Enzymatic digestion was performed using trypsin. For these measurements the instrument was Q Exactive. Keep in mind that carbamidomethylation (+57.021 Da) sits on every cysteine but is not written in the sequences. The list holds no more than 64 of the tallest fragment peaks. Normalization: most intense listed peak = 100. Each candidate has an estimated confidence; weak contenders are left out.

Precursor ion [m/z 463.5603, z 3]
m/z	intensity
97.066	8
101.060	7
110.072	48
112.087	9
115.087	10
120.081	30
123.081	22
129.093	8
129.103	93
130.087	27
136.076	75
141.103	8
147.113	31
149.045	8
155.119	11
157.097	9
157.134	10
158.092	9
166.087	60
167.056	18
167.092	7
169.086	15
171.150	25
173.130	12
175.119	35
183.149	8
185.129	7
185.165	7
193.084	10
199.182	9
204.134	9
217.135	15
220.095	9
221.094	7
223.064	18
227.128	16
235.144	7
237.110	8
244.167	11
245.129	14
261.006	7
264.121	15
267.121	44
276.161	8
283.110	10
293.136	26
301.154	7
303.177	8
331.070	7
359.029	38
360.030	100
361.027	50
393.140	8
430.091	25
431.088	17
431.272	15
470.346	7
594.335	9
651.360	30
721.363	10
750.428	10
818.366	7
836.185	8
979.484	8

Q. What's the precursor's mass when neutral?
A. It is 1387.659 Da, since (m/z − 1.00728) × 3 gives that value.

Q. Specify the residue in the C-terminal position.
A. Arginine, symbol R.

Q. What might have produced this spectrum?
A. VM[Oxidation]YGGDVGYKQR
Confidence in the match: 0.99
Next best: none

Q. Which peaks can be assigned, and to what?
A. 175.119 (y1+), 303.177 (y2+), 431.272 (y3+), 594.335 (y4+), 651.360 (y5+), 750.428 (y6+), 979.484 (y9+), 158.092 (y1-NH3+), 112.087 (Imm-R-NH3), 136.076 (Imm-Y)

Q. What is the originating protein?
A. Putative TonB-dependent receptor (NITMOv2_0566, A0A0K2G8T2), residues 334 to 345.